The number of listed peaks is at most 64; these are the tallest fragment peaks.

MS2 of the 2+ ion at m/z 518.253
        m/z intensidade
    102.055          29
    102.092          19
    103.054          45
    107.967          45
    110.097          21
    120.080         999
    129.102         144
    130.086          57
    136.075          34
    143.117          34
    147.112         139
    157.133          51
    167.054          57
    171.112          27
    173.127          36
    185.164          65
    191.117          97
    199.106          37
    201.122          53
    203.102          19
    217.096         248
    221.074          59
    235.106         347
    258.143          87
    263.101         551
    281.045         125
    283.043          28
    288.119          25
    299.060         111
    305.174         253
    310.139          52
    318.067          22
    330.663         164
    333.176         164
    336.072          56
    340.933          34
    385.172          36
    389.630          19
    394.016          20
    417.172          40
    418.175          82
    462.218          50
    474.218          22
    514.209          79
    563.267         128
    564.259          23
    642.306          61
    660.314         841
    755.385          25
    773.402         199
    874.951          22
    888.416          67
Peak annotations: 147.112 [y1] | 333.176 [y3] | 462.218 [y4] | 563.267 [y5] | 660.314 [y6] | 330.663 [y6++] | 773.402 [y7] | 263.101 [b2] | 129.102 [y1-H2O] | 130.086 [y1-NH3] | 258.143 [y2-H2O] | 642.306 [y6-H2O] | 755.385 [y7-H2O] | 235.106 [a2] | 171.112 [internal-PT-CO] | 199.106 [internal-PT] | 288.119 [internal-TEG] | 385.172 [internal-PTEG] | 514.209 [internal-PTEGE] | 102.055 [Imm-E] | 120.080 [Imm-F]
Peptide candidates:
#1 FDLPTEGEK	very strong, 99%
Elemental formula: C46H70N10O17; Monoisotopic mass: 1034.4920 Da; Stretches of unproven order: F1-D2, G7-E8

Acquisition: Digestion protease: trypsin. Acquired on Q Exactive. Fragments with a clear isotope pattern were recalculated as singly charged ions.